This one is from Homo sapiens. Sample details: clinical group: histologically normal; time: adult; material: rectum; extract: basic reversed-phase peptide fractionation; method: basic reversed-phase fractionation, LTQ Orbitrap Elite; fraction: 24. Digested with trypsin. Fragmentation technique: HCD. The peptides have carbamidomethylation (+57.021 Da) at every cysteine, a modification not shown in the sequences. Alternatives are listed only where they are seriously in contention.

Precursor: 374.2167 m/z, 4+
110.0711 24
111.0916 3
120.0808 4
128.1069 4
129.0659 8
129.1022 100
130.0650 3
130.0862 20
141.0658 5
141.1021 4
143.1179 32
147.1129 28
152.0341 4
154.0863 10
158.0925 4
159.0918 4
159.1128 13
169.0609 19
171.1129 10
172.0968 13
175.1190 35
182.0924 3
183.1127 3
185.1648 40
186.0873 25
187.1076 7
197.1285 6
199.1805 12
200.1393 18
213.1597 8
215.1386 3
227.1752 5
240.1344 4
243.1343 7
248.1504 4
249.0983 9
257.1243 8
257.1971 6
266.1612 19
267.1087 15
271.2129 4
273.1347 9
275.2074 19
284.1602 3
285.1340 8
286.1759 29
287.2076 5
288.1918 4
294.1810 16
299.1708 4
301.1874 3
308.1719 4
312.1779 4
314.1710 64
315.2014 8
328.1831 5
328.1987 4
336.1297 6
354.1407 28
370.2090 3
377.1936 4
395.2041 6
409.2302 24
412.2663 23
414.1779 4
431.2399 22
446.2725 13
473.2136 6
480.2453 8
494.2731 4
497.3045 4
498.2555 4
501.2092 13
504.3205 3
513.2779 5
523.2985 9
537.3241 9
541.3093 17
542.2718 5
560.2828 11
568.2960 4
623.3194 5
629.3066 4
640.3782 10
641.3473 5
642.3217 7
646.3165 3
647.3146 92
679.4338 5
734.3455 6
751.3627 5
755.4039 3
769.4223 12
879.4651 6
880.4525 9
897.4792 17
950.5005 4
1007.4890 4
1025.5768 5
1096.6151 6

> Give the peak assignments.
y1 +K at 147.1129; y2 +K at 275.2074; y3 +H at 412.2663; y4 +E at 541.3093; y5 +V at 640.3782; y6 +E at 769.4223; y7 +Q at 897.4792; y8 +K at 1025.5768; y9 +A at 1096.6151; y11^2 +GQ at 641.3473; b2 +VL at 213.1597; y1-18 at 129.1022; y1-17 at 130.0862; y2-18 at 257.1971; y4-18 at 523.2985; y5-17^2 at 312.1779; y7-18 at 879.4651; y7-17 at 880.4525; a2 at 185.1648; internal GQA at 257.1243; internal LGQ at 299.1708; internal QAK at 328.1987; internal LGQA at 370.2090; internal EHK-18 at 377.1936; internal EHK at 395.2041; internal VEHK at 494.2731; Imm-H at 110.0711

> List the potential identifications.
VLGQAKQEVEHKK (firm, 99%)

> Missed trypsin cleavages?
Total missed: 2 (after K6 and K12).

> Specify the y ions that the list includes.
y1, y2, y3, y4, y5, y6, y7, y8, y9 and y11.

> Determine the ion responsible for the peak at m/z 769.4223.
The identity of the m/z 769.4223 peak is y6: the last 6 residues (EVEHKK), charge 1+.

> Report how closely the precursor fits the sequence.
Error +1.0 ppm vs. calculated m/z 374.2163.